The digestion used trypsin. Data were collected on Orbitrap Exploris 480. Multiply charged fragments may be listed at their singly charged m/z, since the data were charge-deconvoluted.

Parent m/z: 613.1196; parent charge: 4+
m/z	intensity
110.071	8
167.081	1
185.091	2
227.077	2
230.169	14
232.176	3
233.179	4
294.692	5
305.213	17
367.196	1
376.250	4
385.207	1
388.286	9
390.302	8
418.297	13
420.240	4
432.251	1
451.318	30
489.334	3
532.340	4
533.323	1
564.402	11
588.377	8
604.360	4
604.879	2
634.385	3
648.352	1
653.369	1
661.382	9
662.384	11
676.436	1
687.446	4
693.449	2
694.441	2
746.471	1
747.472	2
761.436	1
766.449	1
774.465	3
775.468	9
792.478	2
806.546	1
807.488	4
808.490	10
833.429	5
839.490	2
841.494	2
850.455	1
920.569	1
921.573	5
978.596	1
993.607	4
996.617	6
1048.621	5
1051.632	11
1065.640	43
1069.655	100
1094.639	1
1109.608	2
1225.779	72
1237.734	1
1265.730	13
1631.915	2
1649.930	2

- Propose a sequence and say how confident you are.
  1) [TMTpro]-AIDNDK[TMTpro]PSVTIVHK[TMTpro] (prob. 99%)

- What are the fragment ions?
  451.318 -> y1; 588.377 -> y2; 294.692 -> y2(2+); 687.446 -> y3; 376.250 -> b1; 489.334 -> b2; 604.360 -> b3; 833.429 -> b5; 1265.730 -> b6; 1649.930 -> b10; 1631.915 -> b10-H2O; 1237.734 -> a6; 385.207 -> internal-PSVT; 110.071 -> immonium H; 305.213 -> cleaved tag

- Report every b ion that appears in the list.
  b1, b2, b3, b5, b6 and b10.

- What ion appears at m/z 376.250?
  That peak, m/z 376.250, is b1: the first residue (A), charge 1+.